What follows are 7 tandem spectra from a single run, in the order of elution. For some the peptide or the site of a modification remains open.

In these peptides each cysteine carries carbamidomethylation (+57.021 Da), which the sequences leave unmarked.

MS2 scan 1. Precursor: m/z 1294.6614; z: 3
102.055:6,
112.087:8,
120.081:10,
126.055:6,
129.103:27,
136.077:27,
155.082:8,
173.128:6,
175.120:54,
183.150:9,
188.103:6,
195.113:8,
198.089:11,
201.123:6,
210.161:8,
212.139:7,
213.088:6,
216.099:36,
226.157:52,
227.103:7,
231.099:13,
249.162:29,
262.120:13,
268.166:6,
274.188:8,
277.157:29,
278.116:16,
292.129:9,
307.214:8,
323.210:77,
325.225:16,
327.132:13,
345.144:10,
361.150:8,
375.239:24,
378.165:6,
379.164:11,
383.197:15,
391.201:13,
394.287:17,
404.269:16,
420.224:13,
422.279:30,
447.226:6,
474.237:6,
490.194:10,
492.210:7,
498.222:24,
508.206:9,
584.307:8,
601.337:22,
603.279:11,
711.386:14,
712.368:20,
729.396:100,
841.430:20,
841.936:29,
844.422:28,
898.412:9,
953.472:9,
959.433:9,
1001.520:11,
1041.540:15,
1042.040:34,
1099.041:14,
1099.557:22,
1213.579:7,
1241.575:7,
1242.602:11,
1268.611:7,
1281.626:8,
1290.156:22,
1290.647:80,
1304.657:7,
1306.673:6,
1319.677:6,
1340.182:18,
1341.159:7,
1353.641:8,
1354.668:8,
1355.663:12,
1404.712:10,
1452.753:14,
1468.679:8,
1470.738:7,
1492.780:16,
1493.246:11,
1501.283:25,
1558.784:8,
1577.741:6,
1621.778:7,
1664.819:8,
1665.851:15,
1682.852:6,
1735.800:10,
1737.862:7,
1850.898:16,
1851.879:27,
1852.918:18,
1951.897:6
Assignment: IYNTEFNPPKVPGLDDITGEPLVQREDDQPETVR
Certainty: 0.90
Order not shown by the fragments: I1-Y2, T4-V11, P12-D15, I17-E20, P21-Q24, R25-E26, P30-E31
Explained peaks: 729.396 y6 | 323.210 internal-PPK | 175.120 y1 | 1042.040 y18(2+)+i | 422.279 internal-PPKV | 249.162 a2 | 277.157 b2 | 841.936 y14(2+)+i | 844.422 y7 | 136.077 immonium Y | 375.239 y3 | 498.222 internal-PGLDD | 601.337 y5 | 1290.156 y23(2+) | 841.430 y14(2+) | 712.368 y6-NH3 | 325.225 internal-PKV | 1850.898 y16-NH3 | 383.197 internal-PGLD | 1041.540 y18(2+) | 1099.041 y19(2+) | 711.386 y6-H2O | 327.132 internal-NTE-H2O | 391.201 b3 | 1355.663 y11-H2O+i | 603.279 b5-H2O | 379.164 internal-YNT | 345.144 internal-NTE | 120.081 immonium F | 508.206 internal-YNTE | 959.433 y8 | 1664.819 y14-NH3 | 274.188 y2 | 1354.668 y11-H2O | 584.307 y5-NH3 | 1281.626 y23-NH3(2+) | 112.087 immonium R-NH3 | 1737.862 y31-NH3(2+) | 492.210 internal-NTEF | 474.237 b4-H2O | 102.055 immonium E | 268.166 internal-PGL | 1319.677 b24(2+)

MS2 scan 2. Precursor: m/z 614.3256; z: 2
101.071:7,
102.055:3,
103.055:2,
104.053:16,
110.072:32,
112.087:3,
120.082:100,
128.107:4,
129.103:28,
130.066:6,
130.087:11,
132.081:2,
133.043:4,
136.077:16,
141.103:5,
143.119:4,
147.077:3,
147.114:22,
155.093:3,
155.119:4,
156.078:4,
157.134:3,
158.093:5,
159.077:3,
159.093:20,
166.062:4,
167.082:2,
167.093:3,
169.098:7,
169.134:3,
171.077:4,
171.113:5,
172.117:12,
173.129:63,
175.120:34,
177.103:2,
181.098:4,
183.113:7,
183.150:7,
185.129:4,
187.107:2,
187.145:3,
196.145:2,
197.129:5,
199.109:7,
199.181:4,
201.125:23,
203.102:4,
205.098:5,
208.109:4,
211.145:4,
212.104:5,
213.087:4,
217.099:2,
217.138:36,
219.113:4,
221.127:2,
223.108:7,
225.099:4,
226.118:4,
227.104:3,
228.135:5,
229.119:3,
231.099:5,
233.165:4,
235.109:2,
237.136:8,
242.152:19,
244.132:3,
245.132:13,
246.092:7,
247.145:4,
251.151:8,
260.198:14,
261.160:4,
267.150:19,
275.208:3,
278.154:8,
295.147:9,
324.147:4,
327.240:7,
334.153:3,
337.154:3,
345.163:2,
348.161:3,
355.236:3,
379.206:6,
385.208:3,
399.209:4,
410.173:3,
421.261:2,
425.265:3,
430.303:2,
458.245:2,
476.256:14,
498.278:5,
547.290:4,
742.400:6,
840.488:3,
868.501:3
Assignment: TVFFWAPTMK
Certainty: 0.80
Explained peaks: 120.082 immonium F | 173.129 a2 | 129.103 y1-H2O | 201.125 b2 | 147.114 y1 | 159.093 immonium W | 104.053 immonium M | 476.256 y4 | 130.087 y1-NH3 | 278.154 y2 | 183.113 b2-H2O | 379.206 y3 | 547.290 y5 | 458.245 y4-H2O

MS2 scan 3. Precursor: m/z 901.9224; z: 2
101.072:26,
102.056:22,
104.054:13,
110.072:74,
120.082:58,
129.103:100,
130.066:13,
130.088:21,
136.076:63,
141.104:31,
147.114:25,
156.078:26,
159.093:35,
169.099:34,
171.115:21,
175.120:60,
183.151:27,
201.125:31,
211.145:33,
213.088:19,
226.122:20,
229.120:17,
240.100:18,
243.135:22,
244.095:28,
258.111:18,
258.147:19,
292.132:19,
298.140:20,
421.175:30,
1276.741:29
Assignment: not identified

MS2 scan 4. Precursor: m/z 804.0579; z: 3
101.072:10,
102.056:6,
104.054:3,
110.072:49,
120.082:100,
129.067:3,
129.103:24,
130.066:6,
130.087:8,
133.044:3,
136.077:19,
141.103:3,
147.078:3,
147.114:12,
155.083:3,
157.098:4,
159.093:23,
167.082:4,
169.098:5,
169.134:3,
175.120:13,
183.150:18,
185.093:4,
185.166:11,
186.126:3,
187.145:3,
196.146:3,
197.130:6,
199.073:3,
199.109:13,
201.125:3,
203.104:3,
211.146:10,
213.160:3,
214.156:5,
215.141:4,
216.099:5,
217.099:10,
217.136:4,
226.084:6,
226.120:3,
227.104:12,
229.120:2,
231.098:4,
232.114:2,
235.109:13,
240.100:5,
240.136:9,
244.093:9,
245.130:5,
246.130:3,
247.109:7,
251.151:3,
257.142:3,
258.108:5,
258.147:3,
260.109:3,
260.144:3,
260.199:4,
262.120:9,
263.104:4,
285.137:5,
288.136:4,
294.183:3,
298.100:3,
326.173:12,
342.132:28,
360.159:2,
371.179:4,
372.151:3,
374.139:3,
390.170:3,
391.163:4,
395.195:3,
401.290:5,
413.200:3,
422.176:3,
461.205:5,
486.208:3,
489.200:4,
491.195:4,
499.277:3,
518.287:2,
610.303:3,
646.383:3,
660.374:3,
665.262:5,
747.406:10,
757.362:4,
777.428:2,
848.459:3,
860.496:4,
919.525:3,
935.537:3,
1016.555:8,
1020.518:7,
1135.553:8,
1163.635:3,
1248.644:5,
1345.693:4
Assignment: [Gln->pyro-Glu]-QYFNEQLPEDFPAAMKEELK
Certainty: 0.99
Order not shown by the fragments: Q1-F3, N4-E5, Q6-D10, P12-A13
Explained peaks: 120.082 immonium F | 342.132 internal-PED | 129.103 y1-H2O | 136.077 immonium Y | 147.114 y1 | 101.072 immonium Q | 240.136 internal-PAA | 130.087 y1-NH3 | 1016.555 y9 | 247.109 a2 | 102.056 immonium E | 665.262 b5 | 260.199 y2 | 391.163 internal-FNE | 371.179 internal-PAAM | 489.200 internal-PEDF | 499.277 internal-PAAMK | 646.383 y5 | 422.176 b3 | 1163.635 y10 | 104.054 immonium M | 848.459 y7 | 518.287 y4 | 777.428 y6
Likely co-fragmented peptide: DFPLDCISSGDLLR (2+, m/z 804.40): 175.120 y1 | 263.104 b2 | 360.159 b3 | 401.290 y3 | 660.374 y6 | 747.406 y7 | 860.496 y8 | 1020.518 y9 | 1135.553 y10 | 1248.644 y11 | 1345.693 y12

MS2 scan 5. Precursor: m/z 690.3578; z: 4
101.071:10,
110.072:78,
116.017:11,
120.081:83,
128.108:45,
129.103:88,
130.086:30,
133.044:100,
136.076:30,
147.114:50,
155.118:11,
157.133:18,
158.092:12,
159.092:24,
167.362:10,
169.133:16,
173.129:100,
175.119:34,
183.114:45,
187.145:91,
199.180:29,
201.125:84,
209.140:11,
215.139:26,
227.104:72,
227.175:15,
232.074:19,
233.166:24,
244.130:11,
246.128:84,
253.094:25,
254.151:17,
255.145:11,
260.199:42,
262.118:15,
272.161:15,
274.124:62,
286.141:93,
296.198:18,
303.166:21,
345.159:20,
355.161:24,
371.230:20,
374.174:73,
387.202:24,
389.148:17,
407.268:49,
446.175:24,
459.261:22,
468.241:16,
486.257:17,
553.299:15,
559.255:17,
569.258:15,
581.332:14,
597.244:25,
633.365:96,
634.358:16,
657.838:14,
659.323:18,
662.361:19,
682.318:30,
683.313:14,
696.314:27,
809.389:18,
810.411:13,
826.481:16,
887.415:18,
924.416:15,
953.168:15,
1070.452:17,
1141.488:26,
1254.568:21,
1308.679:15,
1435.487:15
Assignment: VTLGDLCLLACLDHVDKSDPEFLK
Certainty: 0.90
Order not shown by the fragments: V1-T2, L3-G4, L6-D13, H14-D19, P20-E21
Explained peaks: 133.044 immonium C(cam) | 173.129 a2 | 633.365 y5 | 286.141 internal-LGD | 129.103 y1-H2O | 201.125 b2 | 120.081 immonium F | 110.072 immonium H | 374.174 internal-PEF | 147.114 y1 | 407.268 y3 | 183.114 b2-H2O | 260.199 y2 | 130.086 y1-NH3 | 446.175 internal-GDLC | 345.159 internal-LAC | 371.230 b4 | 296.198 b3-H2O | 254.151 internal-TLG-H2O | 486.257 b5 | 468.241 b5-H2O | 272.161 internal-TLG | 657.838 y11(2+) | 581.332 b6-H2O

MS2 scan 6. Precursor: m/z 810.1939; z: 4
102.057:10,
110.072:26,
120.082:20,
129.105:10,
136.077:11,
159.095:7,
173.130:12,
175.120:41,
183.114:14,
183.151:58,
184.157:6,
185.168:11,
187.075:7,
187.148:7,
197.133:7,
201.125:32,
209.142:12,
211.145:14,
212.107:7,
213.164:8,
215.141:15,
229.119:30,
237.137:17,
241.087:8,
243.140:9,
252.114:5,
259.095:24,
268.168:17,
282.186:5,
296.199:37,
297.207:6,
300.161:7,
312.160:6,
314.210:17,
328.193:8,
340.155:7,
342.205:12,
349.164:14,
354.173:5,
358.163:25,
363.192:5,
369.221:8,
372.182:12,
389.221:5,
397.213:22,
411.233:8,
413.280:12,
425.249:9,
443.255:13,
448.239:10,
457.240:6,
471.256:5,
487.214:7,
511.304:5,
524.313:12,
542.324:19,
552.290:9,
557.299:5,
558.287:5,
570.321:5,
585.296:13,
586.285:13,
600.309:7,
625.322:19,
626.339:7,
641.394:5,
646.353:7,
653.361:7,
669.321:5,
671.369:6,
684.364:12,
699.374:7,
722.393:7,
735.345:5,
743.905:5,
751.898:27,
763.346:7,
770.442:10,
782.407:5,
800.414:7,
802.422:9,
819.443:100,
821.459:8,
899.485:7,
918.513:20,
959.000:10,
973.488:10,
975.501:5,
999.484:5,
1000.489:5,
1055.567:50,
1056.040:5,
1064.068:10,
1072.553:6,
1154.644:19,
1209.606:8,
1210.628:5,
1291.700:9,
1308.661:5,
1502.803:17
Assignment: VTIVEVEELVPIGELDPNHVHVPGIYVDR
Certainty: 0.99
Order not shown by the fragments: V1-T2, L9-V10, P11-I12, G13-D16, P17-N18, G24-I25, V27-D28
Explained peaks: 819.443 y7 | 183.151 internal-PI-CO | 1055.567 y9 | 175.120 y1 | 296.199 b3-H2O | 201.125 b2 | 229.119 internal-VE | 751.898 y13(2+) | 110.072 immonium H | 358.163 internal-EVE | 259.095 internal-EE | 397.213 internal-PIGE | 918.513 y8 | 542.324 b5 | 625.322 internal-PIGELD | 1154.644 y10 | 1502.803 y13 | 314.210 b3 | 268.168 internal-PIG | 237.137 internal-HV | 215.141 internal-TI | 211.145 internal-PI | 183.114 b2-H2O | 349.164 internal-PNH | 443.255 internal-TIVE | 585.296 internal-PNHVH | 173.130 a2 | 524.313 b5-H2O | 684.364 internal-PNHVHV | 372.182 internal-EEL | 413.280 b4 | 342.205 internal-IVE | 209.142 internal-HV-CO | 136.077 immonium Y | 770.442 b7 | 1064.068 y19(2+) | 102.057 immonium E | 959.000 y17(2+) | 802.422 y7-NH3 | 552.290 y4 | 1291.700 y11 | 722.393 y6 | 187.148 internal-TI-CO | 646.353 y11(2+) | 340.155 internal-EVE-H2O | 212.107 internal-PN | 187.075 internal-GE | 899.485 b8 | 800.414 y14-H2O(2+) | 389.221 y3 | 975.501 y26(3+) | 252.114 internal-NH | 641.394 b6

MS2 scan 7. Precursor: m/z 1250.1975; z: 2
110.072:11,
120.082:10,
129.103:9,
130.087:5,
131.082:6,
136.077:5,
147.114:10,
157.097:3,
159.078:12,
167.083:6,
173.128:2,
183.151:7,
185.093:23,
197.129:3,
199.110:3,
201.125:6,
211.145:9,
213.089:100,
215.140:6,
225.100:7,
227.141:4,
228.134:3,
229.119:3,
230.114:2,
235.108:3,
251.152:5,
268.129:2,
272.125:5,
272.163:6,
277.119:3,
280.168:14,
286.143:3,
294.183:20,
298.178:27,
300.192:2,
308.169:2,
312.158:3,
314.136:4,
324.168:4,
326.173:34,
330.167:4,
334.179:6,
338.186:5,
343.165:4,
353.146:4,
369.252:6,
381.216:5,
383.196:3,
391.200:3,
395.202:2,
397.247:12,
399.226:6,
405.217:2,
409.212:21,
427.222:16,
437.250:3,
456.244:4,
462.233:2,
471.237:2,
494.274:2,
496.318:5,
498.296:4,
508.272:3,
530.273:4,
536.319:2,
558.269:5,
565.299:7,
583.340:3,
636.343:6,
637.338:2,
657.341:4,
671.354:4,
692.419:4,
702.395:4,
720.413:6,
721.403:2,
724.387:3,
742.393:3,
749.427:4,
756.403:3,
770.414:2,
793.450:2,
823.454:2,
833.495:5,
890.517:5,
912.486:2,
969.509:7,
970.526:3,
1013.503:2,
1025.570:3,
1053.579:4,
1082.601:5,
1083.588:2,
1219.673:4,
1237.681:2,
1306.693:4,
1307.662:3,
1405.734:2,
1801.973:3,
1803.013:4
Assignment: SAIPDITPSLVVSHLGYLAGVDFK
Certainty: 0.99
Order not shown by the fragments: S1-A2, P4-T7, P8-V11
Explained peaks: 326.173 internal-IPD | 298.178 internal-PSL | 409.212 y3 | 294.183 y2 | 427.222 internal-PDIT | 280.168 internal-PSL-H2O | 159.078 b2 | 397.247 internal-PSLV | 110.072 immonium H | 147.114 y1 | 120.082 immonium F | 129.103 y1-H2O | 969.509 y9 | 565.299 y5 | 636.343 y6 | 334.179 internal-LGY | 399.226 internal-ITPS | 272.163 b3 | 131.082 a2 | 136.077 immonium Y | 130.087 y1-NH3 | 1082.601 y10 | 496.318 internal-PSLVV | 338.186 internal-SHL | 272.125 internal-GVD | 1306.693 y12 | 324.168 internal-VSH | 343.165 internal-AGVD | 1219.673 y11 | 749.427 y7 | 330.167 internal-DIT | 312.158 internal-DIT-H2O | 508.272 y4 | 1801.973 y17 | 286.143 internal-TPS | 228.134 internal-AGV | 391.200 y3-H2O | 471.237 internal-HLGY | 912.486 y8 | 300.192 internal-SLV | 268.129 internal-TPS-H2O | 405.217 internal-GYLA | 1405.734 y13

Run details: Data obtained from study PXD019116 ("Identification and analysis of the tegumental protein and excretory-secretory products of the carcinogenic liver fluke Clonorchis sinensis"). The study covers Rattus norvegicus and Clonorchis sinensis. The sample: time: adult stage. Protein cleavage by trypsin. Tandem mass spectra were obtained on LTQ Orbitrap Elite.